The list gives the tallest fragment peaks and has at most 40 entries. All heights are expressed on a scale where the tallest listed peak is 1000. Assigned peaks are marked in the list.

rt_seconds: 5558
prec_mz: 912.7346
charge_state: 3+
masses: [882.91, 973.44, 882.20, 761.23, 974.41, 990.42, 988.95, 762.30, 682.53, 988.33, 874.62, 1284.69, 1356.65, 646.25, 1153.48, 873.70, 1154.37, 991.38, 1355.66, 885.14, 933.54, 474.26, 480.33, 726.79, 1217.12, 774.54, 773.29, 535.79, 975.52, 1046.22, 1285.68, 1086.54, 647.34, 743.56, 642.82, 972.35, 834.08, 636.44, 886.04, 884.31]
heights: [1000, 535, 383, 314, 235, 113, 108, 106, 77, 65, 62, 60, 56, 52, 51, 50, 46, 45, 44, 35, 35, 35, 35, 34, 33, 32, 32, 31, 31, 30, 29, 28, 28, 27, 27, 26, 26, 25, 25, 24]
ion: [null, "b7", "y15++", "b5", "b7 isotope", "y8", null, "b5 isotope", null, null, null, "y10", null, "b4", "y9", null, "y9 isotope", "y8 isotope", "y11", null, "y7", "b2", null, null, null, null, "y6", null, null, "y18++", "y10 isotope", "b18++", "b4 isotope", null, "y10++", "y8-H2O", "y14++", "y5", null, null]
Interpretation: [TMT6plex]-EDGDDPDPPTLAMYGC[Carbamidomethyl]HAEFNR
ID confidence: 99%
Calculated mass: 2735.1795 Da | Explained intensity: 57% | Cleavages seen: 13 of 21 | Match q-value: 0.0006 | Termini: one end was not made by the enzyme | Residues whose order the peaks leave open: E1-D2, G3-D4, P6-D7, P9-L11, E19-R22

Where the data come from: The material is from Paratrimastix pyriformis. Sample conditions: material: cells; tmt channels: differential centrifugation subcellular fractions (LOPIT). Enzyme: trypsin. Fragment spectra were generated by CID and measured on Orbitrap Fusion. Expect fragment mass errors of up to 0.5 m/z.